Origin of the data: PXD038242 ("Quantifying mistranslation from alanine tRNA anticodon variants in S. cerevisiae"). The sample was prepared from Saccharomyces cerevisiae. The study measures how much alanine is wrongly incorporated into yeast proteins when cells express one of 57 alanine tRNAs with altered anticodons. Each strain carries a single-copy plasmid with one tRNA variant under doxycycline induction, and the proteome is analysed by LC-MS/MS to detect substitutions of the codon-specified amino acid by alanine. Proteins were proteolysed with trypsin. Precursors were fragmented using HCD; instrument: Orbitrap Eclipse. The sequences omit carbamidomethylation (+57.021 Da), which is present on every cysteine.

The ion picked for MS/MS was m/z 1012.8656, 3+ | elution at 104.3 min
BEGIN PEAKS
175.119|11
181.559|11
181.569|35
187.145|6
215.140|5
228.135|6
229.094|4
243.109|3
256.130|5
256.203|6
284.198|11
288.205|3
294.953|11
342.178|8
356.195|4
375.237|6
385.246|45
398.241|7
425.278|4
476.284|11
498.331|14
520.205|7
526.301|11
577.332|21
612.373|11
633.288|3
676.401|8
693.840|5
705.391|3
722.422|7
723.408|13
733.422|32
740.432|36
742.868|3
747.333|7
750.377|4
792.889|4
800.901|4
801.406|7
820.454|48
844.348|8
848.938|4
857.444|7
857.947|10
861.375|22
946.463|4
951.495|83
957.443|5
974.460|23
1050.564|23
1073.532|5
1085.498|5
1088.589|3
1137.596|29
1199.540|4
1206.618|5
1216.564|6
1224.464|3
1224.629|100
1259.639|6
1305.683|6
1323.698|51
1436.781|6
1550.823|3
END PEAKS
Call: TLK[Acetyl]LNQPSYGDLNNLVSSVMSGVTTSLR (prob. 98%)
Modifications: acetylation on K3
Precursor mass error: +5.0 ppm
Explained intensity: 79%
Source protein: Tubulin beta chain (TUB2, P02557)
Neutral mass: 3035.575 Da
Order not shown by the fragments: T1-L2, P7-D11, L12-N13
Fragment annotation: y1 at 175.12, y2 at 288.21, y3 at 375.24, y4 at 476.28, y5 at 577.33, y6 at 676.40, y7 at 733.42, y8 at 820.45, y9 at 951.50, y10 at 1050.56, y11 at 1137.60, y12 at 1224.63, y13 at 1323.70, y14 at 1436.78, y15 at 1550.82, b2 at 215.14, b3 at 385.25, b4 at 498.33, b5 at 612.37, b6 at 740.43, b11 at 1259.64, b14++ at 800.90, b15++ at 857.44, y12-H2O at 1206.62, y13-H2O at 1305.68, b6-H2O at 722.42, b6-NH3 at 723.41, b15-NH3++ at 848.94, a2 at 187.15, int. LN at 228.14, int. NN at 229.09, int. NQ at 243.11, int. LK[Acetyl]-CO at 256.20, int. LK[Acetyl] at 284.20, int. LNN at 342.18, int. LNQ at 356.20, int. K[Acetyl]LN at 398.24, int. PSYGD at 520.21, int. K[Acetyl]LNQ at 526.30, int. PSYGDL at 633.29, b14++ isotope at 801.41, b15++ isotope at 857.95